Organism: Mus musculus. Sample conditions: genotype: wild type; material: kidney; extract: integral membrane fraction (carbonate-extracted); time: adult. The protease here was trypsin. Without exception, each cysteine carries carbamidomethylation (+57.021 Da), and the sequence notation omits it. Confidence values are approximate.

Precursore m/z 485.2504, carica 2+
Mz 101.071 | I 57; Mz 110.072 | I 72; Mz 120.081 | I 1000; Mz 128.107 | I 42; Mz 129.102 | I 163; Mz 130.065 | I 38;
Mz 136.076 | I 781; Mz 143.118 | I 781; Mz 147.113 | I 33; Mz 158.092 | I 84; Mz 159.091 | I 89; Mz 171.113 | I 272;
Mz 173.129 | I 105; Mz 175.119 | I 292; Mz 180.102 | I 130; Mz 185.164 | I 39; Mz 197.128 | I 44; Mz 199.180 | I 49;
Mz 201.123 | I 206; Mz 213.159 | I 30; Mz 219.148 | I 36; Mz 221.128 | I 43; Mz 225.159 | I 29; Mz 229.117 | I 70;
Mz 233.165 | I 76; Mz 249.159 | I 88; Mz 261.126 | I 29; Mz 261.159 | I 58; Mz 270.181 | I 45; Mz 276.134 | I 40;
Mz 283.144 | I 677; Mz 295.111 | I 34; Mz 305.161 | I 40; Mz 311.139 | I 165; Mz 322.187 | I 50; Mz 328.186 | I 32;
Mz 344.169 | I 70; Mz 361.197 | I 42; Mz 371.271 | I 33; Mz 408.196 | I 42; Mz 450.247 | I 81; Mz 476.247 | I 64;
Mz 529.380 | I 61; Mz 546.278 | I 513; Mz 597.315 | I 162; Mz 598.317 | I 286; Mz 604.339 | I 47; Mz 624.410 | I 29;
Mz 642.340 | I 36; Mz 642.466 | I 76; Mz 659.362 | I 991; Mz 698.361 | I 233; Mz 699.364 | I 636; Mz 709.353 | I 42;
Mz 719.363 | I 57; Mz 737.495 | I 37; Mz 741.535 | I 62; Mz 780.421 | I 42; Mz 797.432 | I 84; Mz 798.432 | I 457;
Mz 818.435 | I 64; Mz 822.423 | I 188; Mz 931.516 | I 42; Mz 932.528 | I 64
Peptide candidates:
1) FYLGQWR: very strong
Elemental formula: C48H64N12O10; Theoretical neutral mass: 968.4868 Da; Bond coverage: 5 of 6; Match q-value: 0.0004; Protein: TM2 domain-containing protein 3 (Tm2d3, Q8BJ83); Protein positions: 218-224; Organism: Mus musculus; Order not shown by the fragments: G4-Q5
Annotated peaks: imm F (120.081), y5 (659.362), imm Y (136.076), a2 (283.144), y4 (546.278), y1 (175.119), y6 (822.423), b2 (311.139), imm W (159.091), y1-NH3 (158.092), y2-NH3 (344.169), precursor-H2O(2+) (476.247), imm Q (101.071), y2 (361.197), y5-NH3 (642.340)
Further peaks fit a co-eluting peptide: GIVTFQFR, charge 2, m/z 484.27; its peaks: b2 (171.113), b3 (270.181), y2 (322.187), y3 (450.247), y4 (597.315), y5 (698.361), y6 (797.432)